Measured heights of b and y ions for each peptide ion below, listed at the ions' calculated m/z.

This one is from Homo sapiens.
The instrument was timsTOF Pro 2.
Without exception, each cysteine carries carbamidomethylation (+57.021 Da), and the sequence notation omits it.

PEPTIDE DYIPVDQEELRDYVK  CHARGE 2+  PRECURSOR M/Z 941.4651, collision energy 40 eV
279.098 700 b2
392.182 655 b3
409.245 999 y3
524.271 609 y4
793.457 436 y6
960.431 379 b8
1179.600 253 y9
1490.749 746 y12

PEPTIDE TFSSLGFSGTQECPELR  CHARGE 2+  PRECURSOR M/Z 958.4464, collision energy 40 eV
423.187 999 b4
514.298 895 y4
593.293 639 b6
674.329 488 y5
740.361 395 b7
803.372 755 y6
931.430 558 y7
1089.499 581 y9
1176.531 488 y10
1242.564 256 b12
1323.600 325 y11
1380.621 256 y12
1402.594 476 b13
1493.705 441 y13

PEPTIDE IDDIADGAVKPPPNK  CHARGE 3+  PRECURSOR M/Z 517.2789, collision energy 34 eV
358.208 938 y3
455.261 863 y4
552.314 999 y5
680.409 456 y6
907.536 111 y9
1022.563 469 y10
1093.600 814 y11

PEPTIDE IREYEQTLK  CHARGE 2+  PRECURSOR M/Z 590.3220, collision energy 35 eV
361.245 976 y3
489.303 806 y4
562.298 818 b4
691.341 102 b5
781.409 125 y6
819.400 999 b6
920.447 772 b7
1033.531 556 b8
1066.553 125 y8

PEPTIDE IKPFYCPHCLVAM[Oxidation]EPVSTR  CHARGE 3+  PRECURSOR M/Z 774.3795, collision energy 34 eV
325.189 92 b5^2
405.204 882 b6^2
503.255 491 y9^2
559.320 733 y5
559.797 250 y10^2
602.276 450 b9^2
835.398 275 y7
836.884 533 y14^2
991.950 741 y16^2
1005.503 999 y9
1104.524 833 y18^2
1118.587 599 y10
1203.544 83 b9

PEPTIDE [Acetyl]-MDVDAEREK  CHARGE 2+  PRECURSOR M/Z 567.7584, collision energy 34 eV
388.154 708 b3
432.257 885 y3
561.299 696 y4
632.336 999 y5
747.363 531 y6
846.432 734 y7
961.458 721 y8

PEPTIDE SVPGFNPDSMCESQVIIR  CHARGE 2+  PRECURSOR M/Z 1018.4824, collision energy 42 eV
288.203 760 y2
488.250 358 b5
602.293 865 b6
628.414 134 y5
901.405 134 b9
1004.519 149 y8
1135.560 626 y9
1222.592 999 y10
1434.672 373 y12
1548.714 328 y13

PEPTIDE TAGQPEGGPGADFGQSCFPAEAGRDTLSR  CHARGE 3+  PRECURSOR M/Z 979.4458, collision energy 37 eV
358.172 559 b4
538.278 833 y10^2
584.267 642 b6
586.805 999 y11^2
698.310 963 b8
795.363 571 b9
1007.458 416 y18^2
1038.449 511 b12
1120.013 511 y21^2
1148.524 619 y22^2
1177.035 833 y23^2
1242.539 416 b14
1290.083 975 y25^2

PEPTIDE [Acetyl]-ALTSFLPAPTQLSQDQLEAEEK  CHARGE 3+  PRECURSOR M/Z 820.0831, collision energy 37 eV
227.139 249 b2
276.155 221 y2
328.187 166 b3
405.198 180 y3
415.219 266 b4
476.235 311 y4
545.257 90 y9^2
562.287 557 b5
588.773 273 y10^2
605.278 62 y5
645.315 263 y11^2
675.371 142 b6
709.344 235 y12^2
718.362 328 y6
772.424 187 b7
808.394 387 y14^2
843.913 159 y15^2
846.420 149 y7
892.439 999 y16^2
948.981 315 y17^2
961.447 190 y8
1022.515 200 y18^2
1066.031 297 y19^2
1089.506 339 y9
1116.555 249 y20^2
1176.538 149 y10
1289.622 252 y11
1518.728 76 y13
1615.781 183 y14

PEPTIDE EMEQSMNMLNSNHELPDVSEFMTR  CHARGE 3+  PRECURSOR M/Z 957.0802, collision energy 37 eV
261.090 579 b2
390.133 406 b3
518.192 398 b4
541.253 654 y9^2
554.276 421 y4
605.224 346 b5
683.318 390 y5
770.350 225 y6
787.867 706 y13^2
831.383 751 y14^2
850.307 376 b7
869.419 263 y7
888.404 999 y15^2
894.871 481 b15^2
943.398 218 b16^2
944.947 346 y16^2
981.347 68 b8
984.445 293 y8
1010.467 263 y17^2
1067.488 218 y18^2
1081.498 984 y9
1133.008 458 y19^2
1176.525 646 y20^2
1194.582 526 y10
1208.474 368 b10
1232.017 443 b21^2
1240.554 376 y21^2
1297.537 390 b22^2
1305.075 360 y22^2

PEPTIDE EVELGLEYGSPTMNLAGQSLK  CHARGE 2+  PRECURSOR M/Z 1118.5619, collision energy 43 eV
260.197 670 y2
347.229 771 y3
471.245 999 b4
528.266 329 b5
532.309 771 y5
603.346 999 y6
641.350 379 b6
716.430 632 y7
770.393 734 b7
830.473 266 y8
933.456 329 b8
961.514 759 y9
990.478 619 b9
1077.510 936 b10
1159.614 417 y11
1246.646 582 y12
1303.667 455 y13
1406.651 670 b13
1466.731 721 y14
1595.773 329 y15

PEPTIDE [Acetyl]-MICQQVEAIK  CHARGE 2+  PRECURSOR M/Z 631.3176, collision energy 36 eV
260.197 447 y2
331.234 999 y3
975.493 349 y8
1002.438 580 b8
1088.577 552 y9
1115.522 363 b9